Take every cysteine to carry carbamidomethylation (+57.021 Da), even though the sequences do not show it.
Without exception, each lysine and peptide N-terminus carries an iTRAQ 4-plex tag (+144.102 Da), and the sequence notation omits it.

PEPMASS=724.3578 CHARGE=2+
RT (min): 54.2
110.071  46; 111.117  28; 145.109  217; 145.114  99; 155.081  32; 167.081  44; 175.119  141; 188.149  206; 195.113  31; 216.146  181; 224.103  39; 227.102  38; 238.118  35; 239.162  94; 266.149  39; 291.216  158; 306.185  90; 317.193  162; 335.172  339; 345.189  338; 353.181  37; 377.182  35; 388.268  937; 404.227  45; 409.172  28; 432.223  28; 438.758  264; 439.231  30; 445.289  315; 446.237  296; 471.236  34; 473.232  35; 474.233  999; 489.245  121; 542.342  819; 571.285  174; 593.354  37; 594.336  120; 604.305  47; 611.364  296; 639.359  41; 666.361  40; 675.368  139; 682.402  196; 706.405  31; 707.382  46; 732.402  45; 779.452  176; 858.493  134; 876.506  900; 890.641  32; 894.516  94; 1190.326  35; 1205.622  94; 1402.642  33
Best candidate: AEEPPAS(+79.97)PGPK
Est. probability: 99%
Modified residues: phosphorylation on S7; Calculated mass: 1446.6999 Da; Cleavages seen: 8 of 10; Stretches of unproven order: P5-S7
Annotation:
110.071  46 (?); 111.117  28 (?); 145.109  217 (intact tag); 145.114  99 (?); 155.081  32 (internal-PG); 167.081  44 (?); 175.119  141 (?); 188.149  206 (a1); 195.113  31 (internal-PP); 216.146  181 (b1); 224.103  39 (?); 227.102  38 (internal-EP); 238.118  35 (?); 239.162  94 (?); 266.149  39 (internal-PPA); 291.216  158 (y1); 306.185  90 (y5-H3PO4 2+); 317.193  162 (a2); 335.172  339 (?); 345.189  338 (b2); 353.181  37 (?); 377.182  35 (?); 388.268  937 (y2); 404.227  45 (?); 409.172  28 (?); 432.223  28 (?); 438.758  264 (y8-H3PO4 2+); 439.231  30 (?); 445.289  315 (y3); 446.237  296 (a3); 471.236  34 (?); 473.232  35 (?); 474.233  999 (b3); 489.245  121 (?); 542.342  819 (y4); 571.285  174 (b4); 593.354  37 (?); 594.336  120 (?); 604.305  47 (?); 611.364  296 (y5-H3PO4); 639.359  41 (?); 666.361  40 (?); 675.368  139 (precursor-H3PO4 2+); 682.402  196 (y6-H3PO4); 706.405  31 (?); 707.382  46 (?); 732.402  45 (?); 779.452  176 (y7-H3PO4); 858.493  134 (?); 876.506  900 (y8-H3PO4); 890.641  32 (?); 894.516  94 (?); 1190.326  35 (?); 1205.622  94 (?); 1402.642  33 (?)

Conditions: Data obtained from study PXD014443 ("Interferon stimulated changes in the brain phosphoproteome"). The sample was sourced from Mus musculus. Sample conditions: material: primary astrocytes; extract: singly phosphorylated peptides; fraction: 2. The protease used was trypsin. Analysis was carried out on Q Exactive.